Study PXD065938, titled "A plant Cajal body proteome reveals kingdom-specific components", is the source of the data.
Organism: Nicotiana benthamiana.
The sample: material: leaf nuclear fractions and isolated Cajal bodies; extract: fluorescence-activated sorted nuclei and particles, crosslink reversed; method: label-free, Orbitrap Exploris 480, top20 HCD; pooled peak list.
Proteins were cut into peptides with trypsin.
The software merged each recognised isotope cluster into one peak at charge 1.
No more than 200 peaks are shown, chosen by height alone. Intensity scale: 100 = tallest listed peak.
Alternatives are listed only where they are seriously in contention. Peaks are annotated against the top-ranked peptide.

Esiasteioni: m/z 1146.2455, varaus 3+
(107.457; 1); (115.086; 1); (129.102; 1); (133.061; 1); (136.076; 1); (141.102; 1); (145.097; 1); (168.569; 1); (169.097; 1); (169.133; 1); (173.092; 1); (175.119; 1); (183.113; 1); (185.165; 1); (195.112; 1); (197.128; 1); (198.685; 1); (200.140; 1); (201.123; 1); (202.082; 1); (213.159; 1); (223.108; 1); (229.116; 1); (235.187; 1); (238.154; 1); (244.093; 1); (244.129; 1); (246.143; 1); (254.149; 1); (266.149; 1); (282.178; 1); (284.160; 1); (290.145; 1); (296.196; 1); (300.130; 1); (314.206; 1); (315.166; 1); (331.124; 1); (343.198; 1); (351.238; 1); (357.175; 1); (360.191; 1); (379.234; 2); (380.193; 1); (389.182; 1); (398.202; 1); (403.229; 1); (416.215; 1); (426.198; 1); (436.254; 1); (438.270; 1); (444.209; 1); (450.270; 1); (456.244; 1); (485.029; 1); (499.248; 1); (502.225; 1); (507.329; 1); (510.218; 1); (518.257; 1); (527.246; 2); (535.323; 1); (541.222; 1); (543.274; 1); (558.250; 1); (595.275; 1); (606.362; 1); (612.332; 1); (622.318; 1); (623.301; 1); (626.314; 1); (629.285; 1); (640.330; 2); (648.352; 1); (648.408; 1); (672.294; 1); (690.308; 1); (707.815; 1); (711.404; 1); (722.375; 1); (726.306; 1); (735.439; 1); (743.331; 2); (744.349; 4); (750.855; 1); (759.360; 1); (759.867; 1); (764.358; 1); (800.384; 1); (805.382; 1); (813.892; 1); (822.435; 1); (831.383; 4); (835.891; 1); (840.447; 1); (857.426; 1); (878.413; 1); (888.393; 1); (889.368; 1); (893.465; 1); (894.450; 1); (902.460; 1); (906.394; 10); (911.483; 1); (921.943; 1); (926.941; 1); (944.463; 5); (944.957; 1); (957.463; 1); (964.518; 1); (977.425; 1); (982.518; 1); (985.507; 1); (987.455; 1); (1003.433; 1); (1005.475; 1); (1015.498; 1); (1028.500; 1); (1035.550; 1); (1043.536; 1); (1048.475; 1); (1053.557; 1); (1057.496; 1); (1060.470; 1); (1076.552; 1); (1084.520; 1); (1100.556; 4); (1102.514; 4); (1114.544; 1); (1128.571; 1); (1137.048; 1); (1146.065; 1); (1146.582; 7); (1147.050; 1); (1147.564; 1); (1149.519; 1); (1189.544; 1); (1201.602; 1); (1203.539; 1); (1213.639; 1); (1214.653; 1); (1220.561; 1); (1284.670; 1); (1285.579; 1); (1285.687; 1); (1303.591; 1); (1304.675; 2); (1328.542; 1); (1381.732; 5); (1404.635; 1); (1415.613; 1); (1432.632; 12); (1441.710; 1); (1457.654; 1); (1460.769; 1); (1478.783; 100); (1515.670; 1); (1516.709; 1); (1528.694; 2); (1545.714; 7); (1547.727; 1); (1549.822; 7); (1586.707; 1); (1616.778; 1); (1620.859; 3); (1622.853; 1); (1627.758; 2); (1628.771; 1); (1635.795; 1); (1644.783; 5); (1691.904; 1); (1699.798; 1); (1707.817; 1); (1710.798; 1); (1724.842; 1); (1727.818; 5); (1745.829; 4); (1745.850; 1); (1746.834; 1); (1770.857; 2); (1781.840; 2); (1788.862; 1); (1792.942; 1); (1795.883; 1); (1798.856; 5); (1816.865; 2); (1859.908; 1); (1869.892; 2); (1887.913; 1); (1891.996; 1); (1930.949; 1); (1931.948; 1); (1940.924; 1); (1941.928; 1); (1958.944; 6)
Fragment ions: y1 +R 175.119; y2 +D 290.145; y3 +I 403.229; y4 +D 518.257; y6 +PE 744.349; y7 +S 831.383; y8 +L 944.463; y9 +V 1043.536; y10 +G 1100.556; y11 +L 1213.639; y12 +A 1284.670; y13 +P 1381.732; y14 +P 1478.783; y15 +A 1549.822; y16 +A 1620.859; y17 +A 1691.904; y18 +T 1792.942; y19 +V 1891.996; b2 +KA 200.140; b3 +D 315.166; b4 +E 444.209; b5 +N 558.250; b7 +GG 672.294; b8 +A 743.331; b9 +Y 906.394; b10^2+ +P 502.225; b11 +V 1102.514; b12 +S 1189.544; b12^2+ 595.275; b13 +N 1303.591; b14 +E 1432.632; b15 +L 1545.714; b16 +V 1644.783; b17 +T 1745.829; b18 +A 1816.865; b19 +A 1887.913; b20 +A 1958.944; b21^2+ +P 1028.500; y5-H2O 629.285; y14-H2O 1460.769; b2-NH3 183.113; b4-H2O 426.198; b5-NH3 541.222; b8-NH3 726.306; b9-NH3 889.368; b13-H2O 1285.579; b14-NH3 1415.613; b14-H2O^2+ 707.815; b15-NH3 1528.694; b15-H2O^2+ 764.358; b16-NH3 1627.758; b16-H2O^2+ 813.892; b17-H2O 1727.818; b18-H2O 1798.856; b19-H2O 1869.892; b20-H2O 1940.924; a4 416.215; a14 1404.635; a19 1859.908; a20 1930.949; internal-AP-CO 141.102; internal-TA-CO 145.097; internal-AP 169.097; internal-PV-CO 169.133; internal-TA 173.092; internal-LV-CO 185.165; internal-PP 195.112; internal-PV 197.128; internal-VT 201.123; internal-SN 202.082; internal-LV 213.159; internal-DI 229.116; internal-EN 244.093; internal-TAA 244.129; internal-APP 266.149; internal-PAL 282.178; internal-PVS 284.160; internal-LVT-H2O 296.196; internal-NGGA 300.130; internal-LVT 314.206; internal-SNE 331.124; internal-VTAA 343.198; internal-NEL 357.175; internal-YPV 360.191; internal-PPAL 379.234; internal-GAYP 389.182; internal-PVSN 398.202; internal-PPALG 436.254; internal-PALGV 438.270; internal-NELV 456.244; internal-PVSNE 527.246; internal-PPALGV 535.323; internal-PVSNEL 640.330; Y immonium 136.076; y11 isotope 1214.653; b16-NH3 isotope 1628.771; b17 isotope 1746.834; a20 isotope 1931.948; b20-H2O isotope 1941.928
First choice: KADENGGAYPVSNELVTAAAPPALGVLSPEDIDR, near certain
Elemental formula: C149H238N40O53 | Calculated mass: 3435.7158 Da | Matched intensity: 84% | Bonds covered: 30 of 33 | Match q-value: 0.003 | Precursor neutral mass: 3435.715 Da